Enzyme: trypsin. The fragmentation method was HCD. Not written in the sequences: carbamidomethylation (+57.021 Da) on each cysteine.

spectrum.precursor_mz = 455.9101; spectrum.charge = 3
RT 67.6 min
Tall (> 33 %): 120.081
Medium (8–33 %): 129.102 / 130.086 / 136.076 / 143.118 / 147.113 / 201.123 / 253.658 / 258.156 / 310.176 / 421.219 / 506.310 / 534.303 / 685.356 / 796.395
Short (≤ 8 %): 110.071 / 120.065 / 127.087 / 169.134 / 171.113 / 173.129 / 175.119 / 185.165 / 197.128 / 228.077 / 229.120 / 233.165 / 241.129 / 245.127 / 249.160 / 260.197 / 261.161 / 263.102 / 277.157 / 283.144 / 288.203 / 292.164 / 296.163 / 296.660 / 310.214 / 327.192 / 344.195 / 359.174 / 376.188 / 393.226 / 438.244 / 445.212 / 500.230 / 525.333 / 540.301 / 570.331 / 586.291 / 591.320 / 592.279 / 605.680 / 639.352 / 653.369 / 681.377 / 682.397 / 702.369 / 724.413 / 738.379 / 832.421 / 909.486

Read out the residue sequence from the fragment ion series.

With m/z 455.9101 and charge 3+, the precursor has a neutral mass of 1364.708 Da.

y ions, from the C-terminus, starting at water plus a proton (19.018):
y1 147.113: +128.095 = K
y2 310.176: +163.063 = Y
y4 570.331: +260.155 = a gap, perhaps F + L/I
y5 685.356: +115.025 = D
y6 832.421: +147.065 = F
From the last y ion to the whole peptide (MH+): 533.29 = a gap that this step does not resolve

b series, N-terminal end first, starting from the mass of a proton (1.007):
b2 258.156: +257.149 = a gap, perhaps E + K, or R + T
b3 421.219: +163.063 = Y
b4 534.303: +113.084 = L/I
b5 681.377: +147.074 = F
b6 796.395: +115.018 = D
b7 909.486: +113.091 = L/I
Last b ion to MH+ minus water: 438.22 = a gap that this step does not resolve

The complement of y 310.176 lies 147.06 from b 909.486: F

Result: (257.149 Da)YLFDLFYK, incomplete where a mass is shown. Read L as L or I.

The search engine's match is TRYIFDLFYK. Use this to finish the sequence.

- TR: calculated 257.149, observed 257.149
Calculated mass 1364.713 Da; observed 1364.708 Da.

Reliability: 99%
Annotated peaks:
120.08	immonium F
129.10	y1-H2O
130.09	y1-NH3
136.08	immonium Y
147.11	y1
201.12	int. DL-CO
229.12	int. DL
233.17	int. IF-CO
241.13	b2-NH3
258.16	b2
261.16	int. IF
263.10	int. FD
277.16	y4-NH3++
292.16	y2-H2O
310.18	y2
376.19	int. IFD
393.23	a3
421.22	b3
506.31	a4
534.30	b4
570.33	y4
681.38	b5
685.36	y5
796.40	b6
832.42	y6
909.49	b7